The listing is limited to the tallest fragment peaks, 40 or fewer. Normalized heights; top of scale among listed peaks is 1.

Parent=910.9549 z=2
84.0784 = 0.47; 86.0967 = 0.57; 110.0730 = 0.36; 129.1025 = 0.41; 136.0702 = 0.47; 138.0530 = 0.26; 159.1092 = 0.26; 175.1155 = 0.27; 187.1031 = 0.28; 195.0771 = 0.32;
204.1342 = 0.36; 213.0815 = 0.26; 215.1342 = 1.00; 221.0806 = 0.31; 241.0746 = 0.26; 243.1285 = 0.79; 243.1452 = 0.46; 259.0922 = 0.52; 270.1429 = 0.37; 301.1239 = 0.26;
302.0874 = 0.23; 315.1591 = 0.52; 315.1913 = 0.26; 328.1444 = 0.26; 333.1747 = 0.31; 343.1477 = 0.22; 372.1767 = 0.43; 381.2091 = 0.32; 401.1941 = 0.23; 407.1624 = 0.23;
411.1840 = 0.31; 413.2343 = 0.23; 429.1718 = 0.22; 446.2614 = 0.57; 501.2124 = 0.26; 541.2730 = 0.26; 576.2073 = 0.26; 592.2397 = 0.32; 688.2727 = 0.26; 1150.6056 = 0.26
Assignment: IEELGENYENAIIEGK, 90%
Formula: C79H125N19O30
Monoisotopic mass: 1819.8840 Da
Protein match: Small ribosomal subunit protein bS1 (rpsA, P56008)
Protein positions: 111-126
Neutral mass: 1819.895 Da
Residues whose order the peaks leave open: I1-E2, L4-I12, G15-K16
What each peak is: 84.0784 is K-NH3 immonium, 86.0967 is L/I immonium, 129.1025 is y(1)-H2O, 187.1031 is y(2)-NH3, 204.1342 is y(2), 215.1342 is a(2), 243.1285 is b(2), 315.1591 is y(3)-H2O, 333.1747 is y(3), 372.1767 is b(3), 407.1624 is int ENY, 413.2343 is int IIEG, 446.2614 is y(4)

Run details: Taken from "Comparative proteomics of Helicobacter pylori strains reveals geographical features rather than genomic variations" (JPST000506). Sample details: organism: Helicobacter pylori. The peptides result from digestion with trypsin.